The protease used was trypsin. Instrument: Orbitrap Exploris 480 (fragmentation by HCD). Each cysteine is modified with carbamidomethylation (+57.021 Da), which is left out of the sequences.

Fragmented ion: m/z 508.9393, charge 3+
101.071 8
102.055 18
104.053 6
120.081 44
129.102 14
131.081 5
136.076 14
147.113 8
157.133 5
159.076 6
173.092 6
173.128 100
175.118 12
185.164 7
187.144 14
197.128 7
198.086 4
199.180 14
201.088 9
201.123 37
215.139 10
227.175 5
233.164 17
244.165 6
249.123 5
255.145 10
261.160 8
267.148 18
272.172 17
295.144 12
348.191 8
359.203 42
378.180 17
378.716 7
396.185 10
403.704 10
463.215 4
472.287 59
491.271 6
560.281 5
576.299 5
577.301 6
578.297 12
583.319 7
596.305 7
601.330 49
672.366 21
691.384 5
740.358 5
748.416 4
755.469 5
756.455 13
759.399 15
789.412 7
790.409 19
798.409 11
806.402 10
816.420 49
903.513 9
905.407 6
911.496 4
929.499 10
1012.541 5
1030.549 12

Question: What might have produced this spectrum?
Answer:
1. TVFFTIGSAELSPR - confident, 99%

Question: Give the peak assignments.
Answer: a2 173.13, y4 472.29, y8 816.42, y5 601.33, immonium F 120.08, y3 359.20, b2 201.12, y6 672.37, internal FF-28 267.15, immonium E 102.06, y2 272.17, y7 759.40, internal TI-28 187.14, b5-18 578.30, internal FF 295.14, y10 1030.55, y1 175.12, y8-18 798.41, internal TI 215.14, y2-17 255.15, y9 929.50, internal AE 201.09, b3 348.19, y5-18 583.32, internal TI-18 197.13, b5 596.31, internal SA 159.08, internal AE-28 173.09, y10-18 1012.54, internal SA-28 131.08, b6-18 691.38, internal FT 249.12, y9-18 911.50

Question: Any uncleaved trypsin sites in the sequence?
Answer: None were missed.